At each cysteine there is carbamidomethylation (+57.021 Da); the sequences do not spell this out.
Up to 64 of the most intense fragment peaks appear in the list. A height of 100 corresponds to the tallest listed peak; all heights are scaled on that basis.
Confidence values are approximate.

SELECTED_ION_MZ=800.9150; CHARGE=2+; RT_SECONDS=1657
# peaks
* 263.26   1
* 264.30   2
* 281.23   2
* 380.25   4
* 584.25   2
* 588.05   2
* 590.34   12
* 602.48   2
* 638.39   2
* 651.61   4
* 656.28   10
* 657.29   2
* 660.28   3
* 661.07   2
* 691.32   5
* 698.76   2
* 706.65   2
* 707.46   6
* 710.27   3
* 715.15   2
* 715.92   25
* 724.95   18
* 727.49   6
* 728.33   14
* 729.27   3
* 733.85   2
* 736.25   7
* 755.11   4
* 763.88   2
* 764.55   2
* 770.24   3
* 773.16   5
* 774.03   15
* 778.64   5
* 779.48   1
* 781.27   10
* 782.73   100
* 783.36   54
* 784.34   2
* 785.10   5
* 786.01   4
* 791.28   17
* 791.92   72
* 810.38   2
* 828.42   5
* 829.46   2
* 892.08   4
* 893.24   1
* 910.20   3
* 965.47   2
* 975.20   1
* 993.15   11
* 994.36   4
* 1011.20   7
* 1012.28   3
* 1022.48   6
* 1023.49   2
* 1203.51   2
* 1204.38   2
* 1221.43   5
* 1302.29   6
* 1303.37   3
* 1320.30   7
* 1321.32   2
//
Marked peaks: y3 (380.25); y5 (590.34); y6 (691.32); y7 (828.42); y9 (1022.48); y13^2 (736.25); b7 (773.16); b8 (910.20); b9 (1011.20); b11 (1221.43); b13^2 (724.95); y7-18 (810.38); y12-18^2 (698.76); b7-18 (755.11); b11-18 (1203.51); b11-17 (1204.38); b13-18^2 (715.92); p-18^2 (791.92); y7+i (829.46); b9+i (1012.28); y9+i (1023.49)
Likeliest peptide: EGTYQGHHTPIVQK[Label:13C(6)] [almost certain, 99%]
Calculated mass: 1599.8101 Da; Error: +3.3 ppm; Share of listed intensity explained: 37%; Cleavages seen: 7 of 13; Residues the ladder does not order: G2-Q5, G6-H7, P10-I11, V12-Q13

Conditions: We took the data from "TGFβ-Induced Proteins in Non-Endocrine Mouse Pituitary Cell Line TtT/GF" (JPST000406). Organism: Mus musculus. TtT/GF cells SILAC-labelled (light Arg/Lys vs 13C6 Arg/Lys); vehicle (light) mixed with TGFβ or SB431542 (heavy) samples; proteins fractionated into about 24 fractions; LC-MS/MS on LTQ Orbitrap. Proteins were digested with trypsin. Instrument | LTQ Orbitrap. Fragment masses are of low resolution, good to about 0.5 m/z.